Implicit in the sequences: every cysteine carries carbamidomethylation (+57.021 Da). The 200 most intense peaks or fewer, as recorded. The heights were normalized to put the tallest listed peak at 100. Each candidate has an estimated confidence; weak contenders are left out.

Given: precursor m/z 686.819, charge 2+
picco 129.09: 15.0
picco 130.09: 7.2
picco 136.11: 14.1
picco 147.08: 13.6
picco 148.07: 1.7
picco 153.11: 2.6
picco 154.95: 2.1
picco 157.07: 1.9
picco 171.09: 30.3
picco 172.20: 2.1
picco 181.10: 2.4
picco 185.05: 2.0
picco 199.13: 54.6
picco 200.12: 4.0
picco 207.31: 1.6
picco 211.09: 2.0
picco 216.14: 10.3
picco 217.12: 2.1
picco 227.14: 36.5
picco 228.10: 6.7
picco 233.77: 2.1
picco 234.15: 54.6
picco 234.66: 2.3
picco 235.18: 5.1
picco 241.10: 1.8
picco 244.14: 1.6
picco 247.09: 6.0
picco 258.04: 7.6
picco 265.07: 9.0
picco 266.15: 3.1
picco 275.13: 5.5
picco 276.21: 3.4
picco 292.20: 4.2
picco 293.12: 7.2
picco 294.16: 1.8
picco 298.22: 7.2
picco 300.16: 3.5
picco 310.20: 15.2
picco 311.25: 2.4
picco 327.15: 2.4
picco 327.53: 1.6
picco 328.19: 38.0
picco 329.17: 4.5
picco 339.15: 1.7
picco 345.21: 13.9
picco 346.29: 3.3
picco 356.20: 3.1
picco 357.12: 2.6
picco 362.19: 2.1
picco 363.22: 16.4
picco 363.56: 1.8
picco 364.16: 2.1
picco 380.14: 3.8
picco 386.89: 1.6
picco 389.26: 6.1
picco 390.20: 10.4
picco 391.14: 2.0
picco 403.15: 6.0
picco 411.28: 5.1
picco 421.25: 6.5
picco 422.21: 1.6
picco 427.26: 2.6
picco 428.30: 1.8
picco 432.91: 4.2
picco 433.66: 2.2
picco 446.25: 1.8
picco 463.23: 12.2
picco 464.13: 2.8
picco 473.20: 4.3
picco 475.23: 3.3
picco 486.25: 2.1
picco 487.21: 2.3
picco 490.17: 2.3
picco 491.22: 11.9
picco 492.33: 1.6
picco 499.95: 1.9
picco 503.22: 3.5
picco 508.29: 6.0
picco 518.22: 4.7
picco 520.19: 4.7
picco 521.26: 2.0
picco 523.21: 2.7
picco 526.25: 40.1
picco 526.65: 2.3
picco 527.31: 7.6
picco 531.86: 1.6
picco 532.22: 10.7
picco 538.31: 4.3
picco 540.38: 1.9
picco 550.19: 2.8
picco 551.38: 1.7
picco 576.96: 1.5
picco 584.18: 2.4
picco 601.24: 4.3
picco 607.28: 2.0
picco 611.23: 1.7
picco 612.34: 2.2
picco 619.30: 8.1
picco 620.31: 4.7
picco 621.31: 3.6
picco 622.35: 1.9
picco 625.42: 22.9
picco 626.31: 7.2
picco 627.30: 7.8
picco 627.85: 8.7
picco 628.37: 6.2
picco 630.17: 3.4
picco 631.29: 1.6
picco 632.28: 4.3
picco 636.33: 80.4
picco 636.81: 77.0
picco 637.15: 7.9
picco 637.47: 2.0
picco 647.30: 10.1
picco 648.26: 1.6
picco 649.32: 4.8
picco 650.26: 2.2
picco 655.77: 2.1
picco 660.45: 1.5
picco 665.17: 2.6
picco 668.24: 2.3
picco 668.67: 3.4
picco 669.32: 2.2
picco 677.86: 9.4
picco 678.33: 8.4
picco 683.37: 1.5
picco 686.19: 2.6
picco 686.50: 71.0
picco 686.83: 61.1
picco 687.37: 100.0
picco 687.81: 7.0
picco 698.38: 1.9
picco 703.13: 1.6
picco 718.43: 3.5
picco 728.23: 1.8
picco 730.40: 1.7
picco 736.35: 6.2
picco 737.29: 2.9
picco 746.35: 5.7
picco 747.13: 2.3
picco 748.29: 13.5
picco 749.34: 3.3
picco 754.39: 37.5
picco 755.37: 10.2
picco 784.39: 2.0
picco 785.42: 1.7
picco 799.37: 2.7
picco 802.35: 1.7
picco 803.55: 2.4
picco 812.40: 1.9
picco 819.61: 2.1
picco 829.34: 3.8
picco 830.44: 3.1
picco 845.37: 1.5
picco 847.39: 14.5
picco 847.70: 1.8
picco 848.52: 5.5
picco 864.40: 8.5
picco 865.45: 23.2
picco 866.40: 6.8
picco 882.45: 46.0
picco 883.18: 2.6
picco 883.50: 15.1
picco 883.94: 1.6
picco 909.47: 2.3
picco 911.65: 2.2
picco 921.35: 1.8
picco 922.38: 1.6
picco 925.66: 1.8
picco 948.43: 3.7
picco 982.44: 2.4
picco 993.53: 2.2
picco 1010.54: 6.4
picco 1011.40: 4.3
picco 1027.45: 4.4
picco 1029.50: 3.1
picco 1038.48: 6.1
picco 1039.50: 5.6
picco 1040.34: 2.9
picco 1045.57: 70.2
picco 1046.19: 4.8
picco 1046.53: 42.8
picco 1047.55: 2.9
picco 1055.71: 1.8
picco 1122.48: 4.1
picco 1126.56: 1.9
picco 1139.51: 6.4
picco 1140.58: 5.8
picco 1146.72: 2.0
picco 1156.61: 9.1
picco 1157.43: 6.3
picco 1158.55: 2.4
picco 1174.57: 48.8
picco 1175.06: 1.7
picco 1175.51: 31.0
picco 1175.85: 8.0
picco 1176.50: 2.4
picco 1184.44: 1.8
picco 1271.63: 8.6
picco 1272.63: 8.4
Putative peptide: TPEYQEVYESK
Chance of being right: 99%
Competing matches: none
PTMs: none
Elemental formula: C61H89N13O23
Monoisotopic mass: 1371.6194 Da
Organism: Nitrosopumilus maritimus
Fragment ions:
  147.08 y1
  234.15 y2
  363.22 y3
  526.25 y4
  625.42 y5
  754.39 y6
  882.45 y7
  1045.57 y8
  1174.57 y9
  1271.63 y10
  636.33 y10++
  199.13 b2
  328.19 b3
  491.22 b4
  619.30 b5
  748.29 b6
  847.39 b7
  1010.54 b8
  1139.51 b9
  129.09 y1-H2O
  216.14 y2-H2O
  345.21 y3-H2O
  508.29 y4-H2O
  736.35 y6-H2O
  864.40 y7-H2O
  865.45 y7-NH3
  181.10 b2-H2O
  310.20 b3-H2O
  473.20 b4-H2O
  1122.48 b9-NH3
  171.09 a2
  300.16 a3
  463.23 a4
  677.86 parent-H2O++
  136.11 immonium Y
  492.33 b4 M+1
  626.31 y5 M+1
  749.34 b6 M+1
  755.37 y6 M+1
  866.40 y7-NH3 M+1
  1011.40 b8 M+1
  1140.58 b9 M+1
  1272.63 y10 M+1

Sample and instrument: The biological source of the sample is Nitrosopumilus maritimus SCM1. Mid-exponential cells; proteins extracted by modified bead-beating method, trypsin digested; LC-MS/MS on Dionex nanoLC coupled to Thermo Orbitrap Fusion. Recorded for this sample: strain: SCM1; material: whole cells; medium: trace metal clean medium with 1 mM ammonia. Protease: trypsin. Note that the instrument was Orbitrap Fusion. The fragment scans are low resolution (about ±0.5 m/z).